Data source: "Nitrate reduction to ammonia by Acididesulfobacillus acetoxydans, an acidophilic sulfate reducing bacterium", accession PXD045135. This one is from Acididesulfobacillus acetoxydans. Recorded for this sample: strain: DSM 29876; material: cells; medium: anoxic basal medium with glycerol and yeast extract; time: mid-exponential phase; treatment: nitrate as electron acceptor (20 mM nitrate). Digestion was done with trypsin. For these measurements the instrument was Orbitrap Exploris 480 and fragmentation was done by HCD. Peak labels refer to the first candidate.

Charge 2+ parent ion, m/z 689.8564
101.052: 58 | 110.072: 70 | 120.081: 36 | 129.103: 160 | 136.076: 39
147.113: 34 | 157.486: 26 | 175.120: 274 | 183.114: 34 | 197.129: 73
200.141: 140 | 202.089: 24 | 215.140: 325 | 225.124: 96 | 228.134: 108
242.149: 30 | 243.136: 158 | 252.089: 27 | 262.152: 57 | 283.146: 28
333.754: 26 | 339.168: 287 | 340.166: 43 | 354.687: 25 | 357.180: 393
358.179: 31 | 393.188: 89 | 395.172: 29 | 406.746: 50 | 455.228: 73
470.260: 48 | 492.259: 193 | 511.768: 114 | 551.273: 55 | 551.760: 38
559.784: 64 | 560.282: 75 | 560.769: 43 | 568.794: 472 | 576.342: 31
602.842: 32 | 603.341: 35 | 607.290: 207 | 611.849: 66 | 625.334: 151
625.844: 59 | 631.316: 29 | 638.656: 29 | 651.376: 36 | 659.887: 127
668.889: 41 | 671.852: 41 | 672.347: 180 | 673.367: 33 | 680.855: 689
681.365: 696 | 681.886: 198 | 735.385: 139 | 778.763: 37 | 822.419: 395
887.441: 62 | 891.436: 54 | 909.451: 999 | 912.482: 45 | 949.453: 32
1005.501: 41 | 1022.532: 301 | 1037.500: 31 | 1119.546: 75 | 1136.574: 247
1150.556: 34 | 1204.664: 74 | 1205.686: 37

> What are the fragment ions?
{"y1": 175.120, "y2": 262.152, "y3": 393.188, "y4": 492.259, "y5": 607.290, "y6": 735.385, "y7": 822.419, "y8": 909.451, "y8++": 455.228, "y9": 1022.532, "y9++": 511.768, "y10": 1136.574, "y10++": 568.794, "y11++": 625.334, "b2": 243.136, "b3": 357.180, "b4": 470.260, "b8": 887.441, "y8-H2O": 891.436, "y9-NH3": 1005.501, "y10-NH3": 1119.546, "y10-H2O++": 559.784, "y10-NH3++": 560.282, "b2-H2O": 225.124, "b3-H2O": 339.168, "a2": 215.140, "p-H2O++": 680.855, "internal LN-CO": 200.141, "internal LN": 228.134}

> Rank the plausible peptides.
1. ELNLSSKDVMSR	99%